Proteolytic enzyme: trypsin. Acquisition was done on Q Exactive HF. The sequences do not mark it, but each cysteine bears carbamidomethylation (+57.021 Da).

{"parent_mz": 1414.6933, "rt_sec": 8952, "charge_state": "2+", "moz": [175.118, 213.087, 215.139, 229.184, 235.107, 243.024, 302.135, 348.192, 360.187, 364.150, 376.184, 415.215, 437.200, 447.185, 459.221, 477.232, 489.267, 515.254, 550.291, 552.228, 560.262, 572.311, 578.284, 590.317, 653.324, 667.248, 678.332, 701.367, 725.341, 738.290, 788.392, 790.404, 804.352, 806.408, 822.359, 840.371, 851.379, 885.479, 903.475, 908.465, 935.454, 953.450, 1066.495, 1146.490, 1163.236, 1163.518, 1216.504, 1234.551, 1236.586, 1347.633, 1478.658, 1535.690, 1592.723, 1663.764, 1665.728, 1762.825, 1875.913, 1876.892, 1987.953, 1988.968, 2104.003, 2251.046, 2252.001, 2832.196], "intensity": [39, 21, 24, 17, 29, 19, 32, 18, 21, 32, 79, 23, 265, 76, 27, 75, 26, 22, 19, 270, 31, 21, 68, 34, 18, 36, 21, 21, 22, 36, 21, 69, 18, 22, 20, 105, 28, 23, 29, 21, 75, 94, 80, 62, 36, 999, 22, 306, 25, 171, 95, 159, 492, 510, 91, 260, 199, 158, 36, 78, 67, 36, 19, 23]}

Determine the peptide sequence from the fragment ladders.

The precursor's neutral mass is 2827.372 Da, given m/z 1414.6933 and charge 2+.

y ions, from the C-terminus, starting at water plus a proton (19.018):
y1 175.118: +156.100 = R
y3 437.200: +262.082 = tentatively D + F, or D + M(+15.99), or M + M, order unknown
y4 552.228: +115.028 = D
y5 667.248: +115.020 = D
y6 738.290: +71.042 = A
y7 851.379: +113.089 = L/I
y? 1163.518: +312.139 = residues left unassigned
y? 1234.551: +71.033 = A
y? 1347.633: +113.082 = L/I
y? 1478.658: +131.025 = M
y? 1535.690: +57.032 = G
y? 1592.723: +57.033 = G
y? 1663.764: +71.041 = A
y? 1762.825: +99.061 = V
y? 1875.913: +113.088 = L/I
From the last y ion up to MH+: 952.47 = residues left unassigned

The b series is read from the N-terminus and starts from a proton (1.007):
b2 235.107: +234.100 = tentatively A + Y, or F + S, or H + P, order unknown
b3 364.150: +129.043 = E
b5 578.284: +214.134 = tentatively L/I + T, order unknown
b6 725.341: +147.057 = F
b7 840.371: +115.030 = D
b8 953.450: +113.079 = L/I

Combined: [234.100]E[214.134]FDLLVAGGMLA[312.139]LADD[262.082]R. These steps give only the mass of each gap. Mass does not tell L from I, so L stands for either.

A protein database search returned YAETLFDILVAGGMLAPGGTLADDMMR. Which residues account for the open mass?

234.100 = YA (calculated 234.100)
214.134 = TL (calculated 214.132)
312.139 = PGGT (calculated 312.143)
262.082 = MM (calculated 262.081)
The peptide's calculated mass is 2827.359 Da.

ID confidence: firm
Fragment annotation: y1 (175.118), TL internal (215.139), b2 (235.107), AET internal (302.135), b3 (364.150), LFD internal (376.184), AETL internal (415.215), y3 (437.200), b4-H2O (447.185), TLFD internal (477.232), LFDI internal (489.267), y4 (552.228), b5-H2O (560.262), b5 (578.284), y5 (667.248), b6 (725.341), y6 (738.290), b7-H2O (822.359), b7 (840.371), y7 (851.379), b8-H2O (935.454), b8 (953.450), y11-NH3 (1146.490), y11 (1163.518), y12 (1234.551), y13 (1347.633), y14 (1478.658), y15 (1535.690), y16 (1592.723), y17 (1663.764), y18 (1762.825), y19 (1875.913), y20 (1988.968), y21 (2104.003)